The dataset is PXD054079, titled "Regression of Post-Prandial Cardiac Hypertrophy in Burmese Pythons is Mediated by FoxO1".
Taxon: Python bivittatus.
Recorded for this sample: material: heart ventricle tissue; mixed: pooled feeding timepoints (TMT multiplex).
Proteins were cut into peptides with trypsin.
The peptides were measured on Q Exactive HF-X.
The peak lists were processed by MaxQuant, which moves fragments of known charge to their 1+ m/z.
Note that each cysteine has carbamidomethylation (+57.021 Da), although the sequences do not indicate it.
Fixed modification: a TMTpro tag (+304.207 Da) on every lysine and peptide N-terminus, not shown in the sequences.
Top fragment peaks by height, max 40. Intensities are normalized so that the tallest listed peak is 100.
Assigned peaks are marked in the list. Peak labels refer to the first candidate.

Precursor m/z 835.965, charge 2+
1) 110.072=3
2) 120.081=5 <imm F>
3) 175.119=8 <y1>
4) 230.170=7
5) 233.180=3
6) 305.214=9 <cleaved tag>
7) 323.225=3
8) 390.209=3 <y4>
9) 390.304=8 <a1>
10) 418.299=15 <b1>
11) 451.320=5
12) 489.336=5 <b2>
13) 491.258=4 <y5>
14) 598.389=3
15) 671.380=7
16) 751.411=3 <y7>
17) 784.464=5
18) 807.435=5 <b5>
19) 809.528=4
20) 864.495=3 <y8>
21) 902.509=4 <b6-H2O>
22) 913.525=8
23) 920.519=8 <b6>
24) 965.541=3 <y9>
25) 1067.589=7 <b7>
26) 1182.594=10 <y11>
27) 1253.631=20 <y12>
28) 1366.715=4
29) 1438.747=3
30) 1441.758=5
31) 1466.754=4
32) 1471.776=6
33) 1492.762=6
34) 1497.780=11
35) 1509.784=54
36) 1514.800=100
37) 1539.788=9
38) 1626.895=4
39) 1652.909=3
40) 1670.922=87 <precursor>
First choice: LAGCTLFITGASR (almost certain)
Elemental formula: C67[13C]7H124N18[15N]2O21S; Theoretical neutral mass: 1669.9146 Da; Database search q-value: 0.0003; Protein's organism: Python bivittatus; Measured neutral mass: 1669.915 Da; Order taken from the database: G3-C4, G10-S12